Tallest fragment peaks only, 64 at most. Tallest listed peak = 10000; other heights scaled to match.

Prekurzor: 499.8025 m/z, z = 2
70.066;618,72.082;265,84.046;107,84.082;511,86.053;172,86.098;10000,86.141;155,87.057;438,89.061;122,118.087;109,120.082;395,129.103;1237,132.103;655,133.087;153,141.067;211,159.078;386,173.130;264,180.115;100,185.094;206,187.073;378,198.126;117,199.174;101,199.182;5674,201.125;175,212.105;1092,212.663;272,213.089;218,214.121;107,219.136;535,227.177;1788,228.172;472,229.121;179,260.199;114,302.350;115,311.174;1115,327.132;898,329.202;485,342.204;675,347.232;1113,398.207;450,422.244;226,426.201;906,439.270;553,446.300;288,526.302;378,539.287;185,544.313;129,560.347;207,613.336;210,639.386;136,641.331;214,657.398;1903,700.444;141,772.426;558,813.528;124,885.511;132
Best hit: LLDPNVKSI
Probability: 99%
Formula: C45H79N11O14
Error: +9.7 ppm
Intensity explained: 84%
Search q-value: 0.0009
Protein: ERI1 exoribonuclease 3 (ERI3, O43414)
Species: Homo sapiens
Marked peaks:
P immonium	70.066
V immonium	72.082
K-17 immonium	84.082
L/I immonium	86.098
N immonium	87.057
y1	132.103
internal-DP-28	185.094
a2	199.182
y2-18	201.125
internal-PN	212.105
internal-DP	213.089
internal-NV	214.121
y2	219.136
b2	227.177
internal-VK	228.172
internal-LD	229.121
internal-PNV	311.174
internal-DPN	327.132
y6(2+)	329.202
b3	342.204
y3	347.232
internal-DPNV	426.201
internal-PNVK	439.270
y4	446.300
internal-PNVKS	526.302
y5	560.347
y6-18	639.386
y6	657.398
y7	772.426
y8	885.511

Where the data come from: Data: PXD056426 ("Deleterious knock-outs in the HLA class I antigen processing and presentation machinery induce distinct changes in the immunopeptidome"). The sample derives from Homo sapiens. Sample details: strain: HAP1; material: cultured cells; extract: HLA class I immunopeptides (W6/32 immunoprecipitation). Measurement was carried out with no protease digestion. Instrument used: Q Exactive HF. Fragmentation used: HCD.